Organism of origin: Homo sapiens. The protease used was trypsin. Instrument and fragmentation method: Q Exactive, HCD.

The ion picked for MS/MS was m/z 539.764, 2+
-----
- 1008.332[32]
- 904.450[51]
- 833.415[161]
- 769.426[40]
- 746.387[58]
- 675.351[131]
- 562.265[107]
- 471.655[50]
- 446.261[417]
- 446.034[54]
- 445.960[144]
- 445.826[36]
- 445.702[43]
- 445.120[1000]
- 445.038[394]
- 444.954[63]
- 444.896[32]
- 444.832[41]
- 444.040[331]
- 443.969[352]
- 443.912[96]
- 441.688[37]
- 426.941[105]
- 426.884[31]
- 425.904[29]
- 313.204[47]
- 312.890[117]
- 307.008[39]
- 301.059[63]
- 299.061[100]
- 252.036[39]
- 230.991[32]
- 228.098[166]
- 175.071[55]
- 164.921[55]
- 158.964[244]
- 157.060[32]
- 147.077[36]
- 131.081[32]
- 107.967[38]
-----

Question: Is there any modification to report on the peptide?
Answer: Yes. To be listed: oxidation on M7.

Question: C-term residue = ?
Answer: The residue is lysine (K).

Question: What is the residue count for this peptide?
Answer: 11 residues.

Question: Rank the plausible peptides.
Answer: SSASAIM(+15.99)GNPK
Conf.: 95%

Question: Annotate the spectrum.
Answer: 228.098 -> b3-H2O, 833.415 -> y8, 675.351 -> y6, 562.265 -> y5, 746.387 -> y7, 175.071 -> b2, 904.450 -> y9, 147.077 -> a2, 157.060 -> b2-H2O

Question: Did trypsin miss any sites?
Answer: There are none.

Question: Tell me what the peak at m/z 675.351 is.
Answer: At m/z 675.351 the ion is y6, which denotes the last 6 residues (IMGNPK), charge 1+.

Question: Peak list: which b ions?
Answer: b2.